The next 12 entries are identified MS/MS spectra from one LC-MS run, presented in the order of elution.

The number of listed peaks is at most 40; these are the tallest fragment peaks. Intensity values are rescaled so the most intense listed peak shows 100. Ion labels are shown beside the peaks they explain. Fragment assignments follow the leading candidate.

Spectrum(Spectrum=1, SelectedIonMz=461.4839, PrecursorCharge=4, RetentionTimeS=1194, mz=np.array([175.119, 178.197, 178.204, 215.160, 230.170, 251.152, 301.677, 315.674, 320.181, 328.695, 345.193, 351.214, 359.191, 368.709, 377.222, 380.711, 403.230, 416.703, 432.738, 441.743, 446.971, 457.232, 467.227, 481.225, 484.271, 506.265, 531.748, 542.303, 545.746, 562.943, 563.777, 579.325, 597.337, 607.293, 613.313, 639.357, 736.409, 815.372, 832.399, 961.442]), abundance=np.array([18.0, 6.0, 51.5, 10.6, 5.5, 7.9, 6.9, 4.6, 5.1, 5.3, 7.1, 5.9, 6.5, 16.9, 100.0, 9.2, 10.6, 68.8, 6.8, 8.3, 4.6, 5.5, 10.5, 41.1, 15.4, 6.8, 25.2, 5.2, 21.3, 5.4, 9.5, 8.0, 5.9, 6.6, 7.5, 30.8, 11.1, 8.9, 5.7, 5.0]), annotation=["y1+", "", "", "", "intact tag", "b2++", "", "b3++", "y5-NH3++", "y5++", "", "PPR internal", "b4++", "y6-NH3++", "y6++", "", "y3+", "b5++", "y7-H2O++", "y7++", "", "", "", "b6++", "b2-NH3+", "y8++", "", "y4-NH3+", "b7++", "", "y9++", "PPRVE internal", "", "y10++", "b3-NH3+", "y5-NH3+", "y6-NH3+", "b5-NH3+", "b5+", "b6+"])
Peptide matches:
#1 [TMT6plex]-RDESDEEPPRVER	very strong
Share of listed intensity explained: 75% | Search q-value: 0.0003 | Order taken from the database: R1-D2, P9-R10, V11-E12

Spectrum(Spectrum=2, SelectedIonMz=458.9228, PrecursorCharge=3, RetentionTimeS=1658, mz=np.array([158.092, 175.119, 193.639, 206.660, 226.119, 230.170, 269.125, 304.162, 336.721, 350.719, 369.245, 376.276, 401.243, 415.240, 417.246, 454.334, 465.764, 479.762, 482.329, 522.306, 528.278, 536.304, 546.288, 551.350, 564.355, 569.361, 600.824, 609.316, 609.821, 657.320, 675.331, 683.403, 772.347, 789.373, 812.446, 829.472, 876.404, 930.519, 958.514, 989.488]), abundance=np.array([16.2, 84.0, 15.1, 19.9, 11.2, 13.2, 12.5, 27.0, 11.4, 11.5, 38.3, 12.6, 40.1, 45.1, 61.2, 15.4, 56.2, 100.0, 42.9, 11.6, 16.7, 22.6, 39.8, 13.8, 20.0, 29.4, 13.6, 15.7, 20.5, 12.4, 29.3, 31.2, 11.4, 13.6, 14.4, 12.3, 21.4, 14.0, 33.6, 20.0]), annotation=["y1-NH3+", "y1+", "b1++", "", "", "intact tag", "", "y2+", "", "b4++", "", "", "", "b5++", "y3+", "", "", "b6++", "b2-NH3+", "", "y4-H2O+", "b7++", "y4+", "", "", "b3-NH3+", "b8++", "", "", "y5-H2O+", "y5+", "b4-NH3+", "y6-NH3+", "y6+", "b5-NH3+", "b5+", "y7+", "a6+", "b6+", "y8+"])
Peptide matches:
#1 [TMT6plex]-RLSNEELER	very strong
Share of listed intensity explained: 72% | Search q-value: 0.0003 | Organism: Mus musculus | Order taken from the database: none

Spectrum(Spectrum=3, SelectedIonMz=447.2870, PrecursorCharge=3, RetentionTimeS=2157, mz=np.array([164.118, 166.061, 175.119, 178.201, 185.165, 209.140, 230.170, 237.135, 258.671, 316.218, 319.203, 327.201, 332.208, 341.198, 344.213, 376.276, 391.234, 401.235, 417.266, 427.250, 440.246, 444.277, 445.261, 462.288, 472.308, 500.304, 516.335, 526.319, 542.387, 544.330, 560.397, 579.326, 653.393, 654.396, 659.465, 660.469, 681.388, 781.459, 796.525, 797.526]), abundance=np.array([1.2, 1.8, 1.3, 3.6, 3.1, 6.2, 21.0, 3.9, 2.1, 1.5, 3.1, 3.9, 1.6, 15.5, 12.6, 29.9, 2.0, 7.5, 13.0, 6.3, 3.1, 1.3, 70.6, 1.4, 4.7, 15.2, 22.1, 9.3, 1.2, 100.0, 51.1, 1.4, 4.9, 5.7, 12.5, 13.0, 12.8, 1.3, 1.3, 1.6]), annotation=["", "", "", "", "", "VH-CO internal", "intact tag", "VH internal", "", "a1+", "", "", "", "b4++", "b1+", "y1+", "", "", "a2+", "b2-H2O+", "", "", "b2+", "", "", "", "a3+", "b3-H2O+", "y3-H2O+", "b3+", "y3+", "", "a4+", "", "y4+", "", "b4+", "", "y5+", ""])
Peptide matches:
#1 [TMT6plex]-NTVHVLAK[TMT6plex]	very strong
Share of listed intensity explained: 83% | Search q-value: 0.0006 | Organism: Mus musculus | Order taken from the database: L6-A7

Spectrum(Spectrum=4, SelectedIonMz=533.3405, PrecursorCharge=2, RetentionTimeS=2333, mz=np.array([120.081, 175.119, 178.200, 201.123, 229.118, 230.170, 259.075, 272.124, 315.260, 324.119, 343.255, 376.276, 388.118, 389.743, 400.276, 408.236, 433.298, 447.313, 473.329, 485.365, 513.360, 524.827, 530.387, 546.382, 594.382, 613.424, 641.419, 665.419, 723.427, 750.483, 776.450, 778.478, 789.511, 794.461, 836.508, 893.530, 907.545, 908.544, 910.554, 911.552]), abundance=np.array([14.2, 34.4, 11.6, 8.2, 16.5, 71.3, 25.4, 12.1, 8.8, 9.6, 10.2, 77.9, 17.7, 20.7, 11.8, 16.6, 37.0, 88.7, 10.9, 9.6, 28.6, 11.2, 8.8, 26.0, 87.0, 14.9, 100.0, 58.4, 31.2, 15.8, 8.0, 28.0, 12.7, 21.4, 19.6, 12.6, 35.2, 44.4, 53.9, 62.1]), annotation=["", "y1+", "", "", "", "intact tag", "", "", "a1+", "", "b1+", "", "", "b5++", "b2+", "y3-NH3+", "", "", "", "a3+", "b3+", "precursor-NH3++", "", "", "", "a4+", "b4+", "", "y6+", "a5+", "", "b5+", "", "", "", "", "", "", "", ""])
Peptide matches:
#1 [TMT6plex]-LGLQHLR	very strong
Share of listed intensity explained: 35% | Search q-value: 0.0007 | Organism: Mus musculus | Order taken from the database: none

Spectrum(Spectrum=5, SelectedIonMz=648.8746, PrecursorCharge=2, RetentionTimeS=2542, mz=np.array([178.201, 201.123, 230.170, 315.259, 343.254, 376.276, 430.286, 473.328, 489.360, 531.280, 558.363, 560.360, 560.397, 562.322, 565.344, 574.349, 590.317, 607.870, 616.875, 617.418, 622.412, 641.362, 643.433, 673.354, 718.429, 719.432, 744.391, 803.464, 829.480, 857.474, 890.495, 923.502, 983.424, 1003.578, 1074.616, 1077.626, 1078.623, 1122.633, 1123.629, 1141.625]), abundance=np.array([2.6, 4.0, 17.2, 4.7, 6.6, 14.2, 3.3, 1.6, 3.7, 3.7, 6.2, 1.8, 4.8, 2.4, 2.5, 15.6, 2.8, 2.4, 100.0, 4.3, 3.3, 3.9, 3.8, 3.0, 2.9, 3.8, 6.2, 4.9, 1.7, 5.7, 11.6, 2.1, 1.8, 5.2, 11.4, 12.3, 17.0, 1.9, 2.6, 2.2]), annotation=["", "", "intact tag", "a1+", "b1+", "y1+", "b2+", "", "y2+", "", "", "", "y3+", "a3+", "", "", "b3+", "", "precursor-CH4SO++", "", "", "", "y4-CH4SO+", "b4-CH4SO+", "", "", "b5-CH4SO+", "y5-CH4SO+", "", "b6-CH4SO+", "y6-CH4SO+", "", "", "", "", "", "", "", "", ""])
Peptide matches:
#1 [TMT6plex]-LSC[Carbamidomethyl]M[Oxidation]AIK[TMT6plex]	strong
Share of listed intensity explained: 63% | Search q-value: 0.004 | Organism: Mus musculus | Order taken from the database: none

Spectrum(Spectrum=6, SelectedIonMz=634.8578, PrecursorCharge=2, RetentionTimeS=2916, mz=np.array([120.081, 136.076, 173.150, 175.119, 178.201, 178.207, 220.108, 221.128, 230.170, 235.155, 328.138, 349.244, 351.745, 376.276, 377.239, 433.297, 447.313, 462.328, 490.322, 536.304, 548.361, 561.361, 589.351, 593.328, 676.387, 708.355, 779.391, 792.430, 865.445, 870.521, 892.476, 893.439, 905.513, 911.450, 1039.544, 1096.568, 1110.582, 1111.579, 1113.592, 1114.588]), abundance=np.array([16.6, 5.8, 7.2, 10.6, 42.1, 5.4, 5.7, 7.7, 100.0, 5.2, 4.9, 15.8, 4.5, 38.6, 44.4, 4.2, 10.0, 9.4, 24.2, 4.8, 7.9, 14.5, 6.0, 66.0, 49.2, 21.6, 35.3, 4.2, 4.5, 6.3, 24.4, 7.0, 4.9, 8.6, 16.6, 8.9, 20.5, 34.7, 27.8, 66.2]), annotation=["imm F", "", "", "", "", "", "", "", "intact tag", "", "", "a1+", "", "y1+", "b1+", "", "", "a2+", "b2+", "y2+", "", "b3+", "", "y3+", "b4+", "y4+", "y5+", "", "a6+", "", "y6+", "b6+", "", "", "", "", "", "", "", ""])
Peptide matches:
#1 [TMT6plex]-FIADGC[Carbamidomethyl]K[TMT6plex]	very strong
Share of listed intensity explained: 59% | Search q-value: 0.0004 | Organism: Mus musculus | Order taken from the database: none

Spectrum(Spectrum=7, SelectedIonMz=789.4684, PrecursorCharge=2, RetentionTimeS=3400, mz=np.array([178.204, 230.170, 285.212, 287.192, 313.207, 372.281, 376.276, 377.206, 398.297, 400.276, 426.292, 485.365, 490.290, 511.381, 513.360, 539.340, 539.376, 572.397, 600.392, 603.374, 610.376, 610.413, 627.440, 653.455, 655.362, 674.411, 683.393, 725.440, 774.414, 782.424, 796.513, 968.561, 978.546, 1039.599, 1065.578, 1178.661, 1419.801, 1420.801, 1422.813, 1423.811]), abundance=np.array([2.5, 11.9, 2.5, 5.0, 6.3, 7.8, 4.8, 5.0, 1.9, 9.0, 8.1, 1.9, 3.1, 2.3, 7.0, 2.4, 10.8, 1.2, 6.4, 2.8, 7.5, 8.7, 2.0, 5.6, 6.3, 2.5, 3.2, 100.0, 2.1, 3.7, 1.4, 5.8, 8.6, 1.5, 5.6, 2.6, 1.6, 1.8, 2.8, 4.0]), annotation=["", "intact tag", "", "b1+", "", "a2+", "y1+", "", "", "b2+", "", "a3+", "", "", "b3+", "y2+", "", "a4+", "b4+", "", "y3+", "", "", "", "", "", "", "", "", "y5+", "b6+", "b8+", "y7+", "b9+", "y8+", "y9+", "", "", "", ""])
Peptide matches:
#1 [TMT6plex]-GIISPVGDAYK[TMT6plex]	very strong
Share of listed intensity explained: 34% | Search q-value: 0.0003 | Order taken from the database: P5-V6, G7-D8

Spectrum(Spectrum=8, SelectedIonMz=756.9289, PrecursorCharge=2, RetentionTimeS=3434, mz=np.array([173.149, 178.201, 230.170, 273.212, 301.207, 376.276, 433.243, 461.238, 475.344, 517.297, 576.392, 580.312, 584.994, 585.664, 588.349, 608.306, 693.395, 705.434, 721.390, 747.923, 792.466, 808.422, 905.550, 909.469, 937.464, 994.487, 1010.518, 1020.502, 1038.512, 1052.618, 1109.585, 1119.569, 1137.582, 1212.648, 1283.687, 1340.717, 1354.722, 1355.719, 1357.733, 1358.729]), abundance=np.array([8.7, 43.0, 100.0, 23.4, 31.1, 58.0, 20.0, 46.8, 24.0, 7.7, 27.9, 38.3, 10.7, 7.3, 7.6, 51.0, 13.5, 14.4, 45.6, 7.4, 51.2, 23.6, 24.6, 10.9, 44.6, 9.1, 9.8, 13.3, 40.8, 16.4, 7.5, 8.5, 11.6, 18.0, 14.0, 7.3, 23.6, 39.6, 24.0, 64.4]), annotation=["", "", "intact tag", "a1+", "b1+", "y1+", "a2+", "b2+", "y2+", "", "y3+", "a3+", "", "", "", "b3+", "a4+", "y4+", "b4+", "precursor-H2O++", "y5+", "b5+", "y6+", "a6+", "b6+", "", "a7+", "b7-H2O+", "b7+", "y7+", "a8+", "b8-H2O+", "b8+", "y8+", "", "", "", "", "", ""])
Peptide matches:
#1 [TMT6plex]-AC[Carbamidomethyl]FLSETVK[TMT6plex]	very strong
Share of listed intensity explained: 75% | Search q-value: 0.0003 | Organism: Mus musculus | Order taken from the database: none

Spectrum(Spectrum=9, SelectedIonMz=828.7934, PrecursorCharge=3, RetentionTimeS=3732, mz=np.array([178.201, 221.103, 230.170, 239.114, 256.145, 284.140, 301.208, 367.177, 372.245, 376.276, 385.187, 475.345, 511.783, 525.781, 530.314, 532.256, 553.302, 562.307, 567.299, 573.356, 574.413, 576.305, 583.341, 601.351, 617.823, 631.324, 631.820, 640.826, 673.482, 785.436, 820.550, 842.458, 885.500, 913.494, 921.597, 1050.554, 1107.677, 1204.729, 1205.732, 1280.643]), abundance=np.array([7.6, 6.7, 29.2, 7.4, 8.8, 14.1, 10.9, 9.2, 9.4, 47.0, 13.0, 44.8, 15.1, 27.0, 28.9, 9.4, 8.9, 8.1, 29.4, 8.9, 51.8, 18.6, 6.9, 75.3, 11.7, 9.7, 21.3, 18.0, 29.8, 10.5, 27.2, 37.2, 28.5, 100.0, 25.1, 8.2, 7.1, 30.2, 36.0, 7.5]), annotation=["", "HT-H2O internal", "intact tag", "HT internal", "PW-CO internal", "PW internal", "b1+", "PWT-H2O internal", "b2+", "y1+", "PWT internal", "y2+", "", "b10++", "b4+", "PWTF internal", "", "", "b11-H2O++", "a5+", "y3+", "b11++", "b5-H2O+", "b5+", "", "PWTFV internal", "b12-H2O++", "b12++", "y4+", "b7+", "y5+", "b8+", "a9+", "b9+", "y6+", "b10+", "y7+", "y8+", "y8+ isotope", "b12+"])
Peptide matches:
#1 [TMT6plex]-AAGTAPSGAHTEPWTFVVVK[TMT6plex]	very strong
Share of listed intensity explained: 94% | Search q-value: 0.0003 | Organism: Mus musculus | Order taken from the database: G3-T4, P6-S7

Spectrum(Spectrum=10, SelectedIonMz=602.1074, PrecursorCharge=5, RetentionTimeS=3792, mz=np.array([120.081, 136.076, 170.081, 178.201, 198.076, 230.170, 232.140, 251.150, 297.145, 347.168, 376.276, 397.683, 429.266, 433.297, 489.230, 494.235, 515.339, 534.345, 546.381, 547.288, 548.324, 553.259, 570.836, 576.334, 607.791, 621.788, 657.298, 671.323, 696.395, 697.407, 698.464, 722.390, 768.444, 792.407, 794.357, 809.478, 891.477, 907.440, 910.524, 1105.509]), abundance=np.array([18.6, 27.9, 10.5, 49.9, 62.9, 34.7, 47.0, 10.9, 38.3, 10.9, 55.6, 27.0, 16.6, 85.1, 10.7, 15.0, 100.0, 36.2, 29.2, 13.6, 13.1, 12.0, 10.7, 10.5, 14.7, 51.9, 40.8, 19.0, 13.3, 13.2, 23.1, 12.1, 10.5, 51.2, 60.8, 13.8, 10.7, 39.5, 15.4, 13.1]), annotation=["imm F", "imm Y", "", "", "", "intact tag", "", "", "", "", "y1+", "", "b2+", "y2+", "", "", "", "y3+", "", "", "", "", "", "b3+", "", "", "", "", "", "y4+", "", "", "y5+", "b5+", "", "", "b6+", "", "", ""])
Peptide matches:
#1 [TMT6plex]-QAFTDVATGSLGQGLGAAC[Carbamidomethyl]GM[Oxidation]AYTGK[TMT6plex]	strong
Share of listed intensity explained: 32% | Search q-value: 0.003 | Organism: Mus musculus | Order taken from the database: Q1-A2, T4-D5, A7-M21

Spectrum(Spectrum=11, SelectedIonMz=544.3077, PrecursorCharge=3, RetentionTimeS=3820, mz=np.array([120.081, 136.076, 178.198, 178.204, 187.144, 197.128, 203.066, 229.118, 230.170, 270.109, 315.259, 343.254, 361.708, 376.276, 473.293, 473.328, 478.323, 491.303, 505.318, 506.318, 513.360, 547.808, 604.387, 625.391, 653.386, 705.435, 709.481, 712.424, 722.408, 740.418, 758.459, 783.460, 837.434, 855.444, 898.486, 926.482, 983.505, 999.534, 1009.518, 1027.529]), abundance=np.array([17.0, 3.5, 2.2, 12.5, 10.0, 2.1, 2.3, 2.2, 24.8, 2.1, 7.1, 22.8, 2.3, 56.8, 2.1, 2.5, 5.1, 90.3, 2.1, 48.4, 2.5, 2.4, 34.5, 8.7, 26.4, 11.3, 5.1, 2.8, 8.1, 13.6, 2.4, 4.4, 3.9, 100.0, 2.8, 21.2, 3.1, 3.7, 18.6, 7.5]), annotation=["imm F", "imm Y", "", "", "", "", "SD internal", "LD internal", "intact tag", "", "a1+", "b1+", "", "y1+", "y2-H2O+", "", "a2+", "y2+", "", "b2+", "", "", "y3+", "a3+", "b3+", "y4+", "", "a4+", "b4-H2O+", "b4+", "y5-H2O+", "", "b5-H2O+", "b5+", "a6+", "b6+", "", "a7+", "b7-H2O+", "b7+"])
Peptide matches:
#1 [TMT6plex]-LYFSDATLDK[TMT6plex]	very strong
Share of listed intensity explained: 91% | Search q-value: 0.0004 | Organism: Mus musculus | Order taken from the database: none

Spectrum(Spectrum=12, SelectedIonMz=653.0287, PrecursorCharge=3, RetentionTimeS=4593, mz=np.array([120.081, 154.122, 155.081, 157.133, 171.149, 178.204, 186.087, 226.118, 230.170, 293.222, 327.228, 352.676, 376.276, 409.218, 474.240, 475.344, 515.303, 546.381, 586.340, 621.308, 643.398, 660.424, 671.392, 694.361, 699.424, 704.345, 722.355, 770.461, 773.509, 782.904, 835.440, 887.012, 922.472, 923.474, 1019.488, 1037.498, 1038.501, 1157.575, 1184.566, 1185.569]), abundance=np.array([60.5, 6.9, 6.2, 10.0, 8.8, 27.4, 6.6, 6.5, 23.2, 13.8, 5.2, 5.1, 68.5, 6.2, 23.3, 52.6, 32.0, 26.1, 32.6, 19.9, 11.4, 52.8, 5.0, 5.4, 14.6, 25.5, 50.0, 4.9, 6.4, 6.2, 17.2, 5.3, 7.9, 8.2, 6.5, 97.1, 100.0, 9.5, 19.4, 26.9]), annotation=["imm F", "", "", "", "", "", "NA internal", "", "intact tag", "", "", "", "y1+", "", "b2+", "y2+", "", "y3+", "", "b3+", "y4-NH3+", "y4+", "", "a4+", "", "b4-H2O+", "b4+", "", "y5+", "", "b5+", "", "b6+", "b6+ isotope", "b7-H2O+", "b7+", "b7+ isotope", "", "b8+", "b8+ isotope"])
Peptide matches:
#1 [TMT6plex]-EDFTLSDFINAVK[TMT6plex]	very strong
Share of listed intensity explained: 78% | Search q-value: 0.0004 | Organism: Mus musculus | Order taken from the database: E1-D2

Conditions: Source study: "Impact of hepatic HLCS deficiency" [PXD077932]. Source species: Mus musculus. Recorded for this sample: run type: fraction series; material: liver; genotype: Hlcs floxed; time: 24 h fasted; tmt mix: eGFP-injected control and iCre-injected Hlcs liver knockout; fraction: 9. Digestion enzyme: trypsin. Instrument: Orbitrap Fusion Lumos (fragmentation by HCD).